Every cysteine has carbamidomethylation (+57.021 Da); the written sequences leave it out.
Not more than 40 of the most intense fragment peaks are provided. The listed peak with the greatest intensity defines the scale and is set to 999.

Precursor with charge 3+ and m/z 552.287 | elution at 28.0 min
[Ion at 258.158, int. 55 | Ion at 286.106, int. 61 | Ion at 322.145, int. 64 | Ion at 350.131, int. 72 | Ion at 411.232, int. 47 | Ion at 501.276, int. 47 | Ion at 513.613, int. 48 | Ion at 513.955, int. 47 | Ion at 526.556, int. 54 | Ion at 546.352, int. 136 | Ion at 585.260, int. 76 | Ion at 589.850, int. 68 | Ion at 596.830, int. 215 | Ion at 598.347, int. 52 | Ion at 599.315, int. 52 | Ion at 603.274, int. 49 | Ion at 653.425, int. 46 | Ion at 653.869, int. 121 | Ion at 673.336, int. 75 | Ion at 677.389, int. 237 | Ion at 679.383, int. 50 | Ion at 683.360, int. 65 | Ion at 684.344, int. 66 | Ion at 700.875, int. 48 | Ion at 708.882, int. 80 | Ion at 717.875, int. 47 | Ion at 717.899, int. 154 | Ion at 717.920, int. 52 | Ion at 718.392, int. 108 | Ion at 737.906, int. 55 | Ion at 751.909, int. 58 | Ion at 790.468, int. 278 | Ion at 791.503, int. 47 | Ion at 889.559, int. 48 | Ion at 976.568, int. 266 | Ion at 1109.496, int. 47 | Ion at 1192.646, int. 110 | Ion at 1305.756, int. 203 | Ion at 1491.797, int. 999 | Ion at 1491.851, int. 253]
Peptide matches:
* YGEITDSVIMKDRK (0.99)
Calculated monoisotopic mass: 1653.8396 Da
Measured neutral mass: 1653.839 Da
Identified fragments: {"y13": 1491.797, "y6": 790.468, "y8": 976.568, "y5": 677.389, "y10++": 596.830, "y11": 1305.756, "y12++": 717.899, "y4": 546.352, "y10": 1192.646, "y12-H2O++": 708.882, "b3": 350.131, "a3": 322.145}

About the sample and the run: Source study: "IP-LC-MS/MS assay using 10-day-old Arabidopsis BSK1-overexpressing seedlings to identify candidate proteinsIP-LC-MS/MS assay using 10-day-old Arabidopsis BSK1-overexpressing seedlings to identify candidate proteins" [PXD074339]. The analysed material came from Arabidopsis thaliana. Recorded for this sample: material: seedlings; time: 10 days; extract: anti-GFP immunoprecipitation. The peptides come from proteins digested with trypsin. How were the spectra acquired? On timsTOF Pro, using CID.